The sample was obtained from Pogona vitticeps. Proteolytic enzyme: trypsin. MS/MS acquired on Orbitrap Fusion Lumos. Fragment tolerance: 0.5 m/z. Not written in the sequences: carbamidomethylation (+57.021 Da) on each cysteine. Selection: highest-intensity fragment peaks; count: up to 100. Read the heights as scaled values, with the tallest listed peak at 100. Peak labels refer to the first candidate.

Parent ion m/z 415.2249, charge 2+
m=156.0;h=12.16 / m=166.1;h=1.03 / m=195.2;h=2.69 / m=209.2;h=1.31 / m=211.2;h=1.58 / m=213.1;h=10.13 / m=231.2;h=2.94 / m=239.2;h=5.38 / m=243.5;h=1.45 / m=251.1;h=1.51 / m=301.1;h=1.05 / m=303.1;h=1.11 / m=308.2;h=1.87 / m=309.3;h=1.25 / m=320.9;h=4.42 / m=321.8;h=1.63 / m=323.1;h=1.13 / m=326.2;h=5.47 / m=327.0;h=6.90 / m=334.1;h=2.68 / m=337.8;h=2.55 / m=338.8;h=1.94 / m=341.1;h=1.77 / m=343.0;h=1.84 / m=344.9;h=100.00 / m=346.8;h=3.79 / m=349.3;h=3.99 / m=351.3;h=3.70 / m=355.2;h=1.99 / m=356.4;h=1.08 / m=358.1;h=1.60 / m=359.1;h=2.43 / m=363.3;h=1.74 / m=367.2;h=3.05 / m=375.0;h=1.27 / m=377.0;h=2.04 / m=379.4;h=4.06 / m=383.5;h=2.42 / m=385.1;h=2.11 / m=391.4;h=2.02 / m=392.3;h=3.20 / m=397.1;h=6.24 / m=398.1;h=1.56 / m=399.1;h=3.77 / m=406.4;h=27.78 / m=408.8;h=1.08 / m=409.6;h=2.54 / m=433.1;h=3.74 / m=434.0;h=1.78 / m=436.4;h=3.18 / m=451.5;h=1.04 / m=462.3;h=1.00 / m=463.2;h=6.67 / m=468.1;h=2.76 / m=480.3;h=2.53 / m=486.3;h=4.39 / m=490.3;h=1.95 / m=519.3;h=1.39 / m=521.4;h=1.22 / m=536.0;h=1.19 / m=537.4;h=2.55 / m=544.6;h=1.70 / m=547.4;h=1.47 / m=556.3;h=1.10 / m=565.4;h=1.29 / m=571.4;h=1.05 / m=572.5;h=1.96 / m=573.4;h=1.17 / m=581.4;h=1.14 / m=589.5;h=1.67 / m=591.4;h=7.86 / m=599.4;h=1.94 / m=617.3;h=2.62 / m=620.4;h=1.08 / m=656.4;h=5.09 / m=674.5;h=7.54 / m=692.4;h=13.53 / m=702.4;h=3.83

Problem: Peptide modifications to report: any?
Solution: No, nothing to report.

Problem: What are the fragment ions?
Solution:
- y1, 156.0
- y2, 213.1
- y3, 326.2
- y4, 463.2
- y5, 591.4
- y6, 692.4
- b2, 239.2
- b3, 367.2
- b5, 617.3
- b3-H2O, 349.3
- b4-H2O, 486.3
- b6-H2O, 656.4
- p-H2O(2+), 406.4

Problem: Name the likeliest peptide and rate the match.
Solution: HTKHLGH, 99%

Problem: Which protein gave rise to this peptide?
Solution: Acyl-coenzyme A thioesterase 13 (ACOT13, A0A6J0SLK5), residues 145 to 151.

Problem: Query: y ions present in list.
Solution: y1, y2, y3, y4, y5 and y6.

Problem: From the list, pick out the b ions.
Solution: b2, b3 and b5.